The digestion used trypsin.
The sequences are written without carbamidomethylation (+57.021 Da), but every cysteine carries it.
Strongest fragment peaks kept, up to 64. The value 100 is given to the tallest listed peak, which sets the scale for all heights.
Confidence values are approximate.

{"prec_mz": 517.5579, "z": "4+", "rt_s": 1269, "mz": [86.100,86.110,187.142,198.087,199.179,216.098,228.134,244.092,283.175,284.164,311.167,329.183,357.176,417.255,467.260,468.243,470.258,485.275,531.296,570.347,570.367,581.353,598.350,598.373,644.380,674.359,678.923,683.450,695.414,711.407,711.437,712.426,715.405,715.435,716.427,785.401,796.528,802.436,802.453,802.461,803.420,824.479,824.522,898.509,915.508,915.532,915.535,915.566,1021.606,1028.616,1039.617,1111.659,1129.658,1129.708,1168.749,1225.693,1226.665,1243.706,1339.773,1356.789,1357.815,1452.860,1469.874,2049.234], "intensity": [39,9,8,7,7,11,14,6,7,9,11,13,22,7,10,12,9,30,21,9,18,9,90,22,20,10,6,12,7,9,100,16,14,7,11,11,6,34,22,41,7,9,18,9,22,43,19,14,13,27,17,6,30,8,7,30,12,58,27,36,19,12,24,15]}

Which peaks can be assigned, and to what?
mz,ion
711.437,b6
598.350,b5
1243.706,y11
1356.789,y12
1129.658,y10
1225.693,y11-H2O
485.275,b4
1028.616,y9
1339.773,y12-NH3
1469.874,y13
802.453,y7
357.176,int(LNE)
531.296,y4
644.380,y5
915.535,y8
824.522,b7
1039.617,b9
712.426,b13^2+
228.134,int(LN)
1021.606,b9-H2O
329.183,int(LNT)
1452.860,y13-NH3
1226.665,y11-NH3
468.243,b4-NH3
311.167,int(LNT-H2O)
216.098,int(NT)
467.260,b4-H2O
898.509,y8-NH3
470.258,int(LNEI)
198.087,int(NT-H2O)
417.255,y3
796.528,a7
244.092,int(NE)
1111.659,y10-H2O

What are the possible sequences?
KLNEIILNTILSALNNRK
Probability: 0.99